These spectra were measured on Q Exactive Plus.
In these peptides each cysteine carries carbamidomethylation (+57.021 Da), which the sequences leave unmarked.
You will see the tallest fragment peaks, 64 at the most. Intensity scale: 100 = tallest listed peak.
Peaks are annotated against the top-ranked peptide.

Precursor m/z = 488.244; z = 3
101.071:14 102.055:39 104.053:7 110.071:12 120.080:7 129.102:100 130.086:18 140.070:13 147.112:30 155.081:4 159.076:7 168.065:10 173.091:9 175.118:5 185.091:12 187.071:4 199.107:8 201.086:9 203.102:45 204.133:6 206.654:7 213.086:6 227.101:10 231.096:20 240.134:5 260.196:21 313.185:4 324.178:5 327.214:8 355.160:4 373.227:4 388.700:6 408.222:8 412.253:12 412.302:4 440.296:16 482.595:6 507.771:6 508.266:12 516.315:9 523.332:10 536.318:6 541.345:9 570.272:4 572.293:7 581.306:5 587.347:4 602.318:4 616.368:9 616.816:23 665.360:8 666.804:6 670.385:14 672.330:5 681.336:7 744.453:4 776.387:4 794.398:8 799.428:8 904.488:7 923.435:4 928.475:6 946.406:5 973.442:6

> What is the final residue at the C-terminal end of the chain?
Lysine, i.e. K.

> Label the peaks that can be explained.
mz,ion
101.07,imm. Q
102.06,imm. E
129.10,y1-H2O
130.09,y1-NH3
147.11,y1
203.10,a2
213.09,b2-H2O
231.10,b2
260.20,y2
507.77,y8-H2O++
508.27,y8-NH3++
572.29,y9-H2O++
616.37,y5
616.82,y10++
672.33,y11-H2O++
681.34,y11++
744.45,y6
904.49,y7

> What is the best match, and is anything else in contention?
TEAEQCKNLELK [very strong]